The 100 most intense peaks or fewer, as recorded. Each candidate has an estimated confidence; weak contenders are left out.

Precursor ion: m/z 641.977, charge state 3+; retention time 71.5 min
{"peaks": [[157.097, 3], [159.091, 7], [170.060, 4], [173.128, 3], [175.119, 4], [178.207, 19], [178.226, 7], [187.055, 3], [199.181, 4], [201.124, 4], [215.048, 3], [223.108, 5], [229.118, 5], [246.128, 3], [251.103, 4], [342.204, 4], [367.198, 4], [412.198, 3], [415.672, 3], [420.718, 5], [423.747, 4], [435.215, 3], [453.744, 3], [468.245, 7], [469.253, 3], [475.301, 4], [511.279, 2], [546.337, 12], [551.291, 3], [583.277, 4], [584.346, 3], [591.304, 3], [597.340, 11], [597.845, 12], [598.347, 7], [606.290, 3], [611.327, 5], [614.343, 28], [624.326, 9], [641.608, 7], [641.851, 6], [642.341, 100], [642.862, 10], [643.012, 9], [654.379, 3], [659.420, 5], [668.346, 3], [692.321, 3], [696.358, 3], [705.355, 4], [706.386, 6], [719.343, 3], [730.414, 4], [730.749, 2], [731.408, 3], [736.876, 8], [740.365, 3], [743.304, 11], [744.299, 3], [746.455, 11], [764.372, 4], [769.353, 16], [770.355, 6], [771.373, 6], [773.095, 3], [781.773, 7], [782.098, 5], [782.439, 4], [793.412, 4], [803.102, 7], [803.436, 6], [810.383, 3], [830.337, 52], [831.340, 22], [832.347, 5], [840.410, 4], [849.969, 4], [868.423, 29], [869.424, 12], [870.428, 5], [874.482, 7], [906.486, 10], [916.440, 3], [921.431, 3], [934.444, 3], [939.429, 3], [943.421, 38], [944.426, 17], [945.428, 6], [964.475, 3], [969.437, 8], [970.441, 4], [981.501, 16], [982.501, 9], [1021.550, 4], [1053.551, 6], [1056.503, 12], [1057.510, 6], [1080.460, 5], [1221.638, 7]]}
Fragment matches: 223.108: a2, 251.103: b2, 367.198: y3, 415.672: y7^2, 468.245: y4, 469.253: y4 M+1, 583.277: y5, 743.304: y6, 769.353: b6, 770.355: b6 M+1, 830.337: y7, 831.340: y7 M+1, 832.347: y7 M+2, 868.423: b7, 869.424: b7 M+1, 870.428: b7 M+2, 943.421: y8, 944.426: y8 M+1, 945.428: y8 M+2, 964.475: b8-17, 981.501: b8, 982.501: b8 M+1, 1056.503: y9, 1057.510: y9 M+1
Match: YSFKDQVLISC(cam)DTGYK
Probability correct: 99%
Also possible: n/a
PTMs: carbamidomethylation on C11
Elemental formula: C86H130N20O28S
Calculated mass: 1922.9084 Da
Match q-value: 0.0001
Precursor neutral mass: 1922.909 Da

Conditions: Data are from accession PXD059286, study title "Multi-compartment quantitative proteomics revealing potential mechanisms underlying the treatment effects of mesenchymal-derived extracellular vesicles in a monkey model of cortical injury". Sampled organism(s): Macaca mulatta. Recorded for this sample: material: depleted plasma; health: cortical injury of primary motor cortex; time: 14 days after injury (before second infusion). Proteolysis was carried out with trypsin. MS2 spectra: HCD, acquired on Orbitrap Fusion Lumos.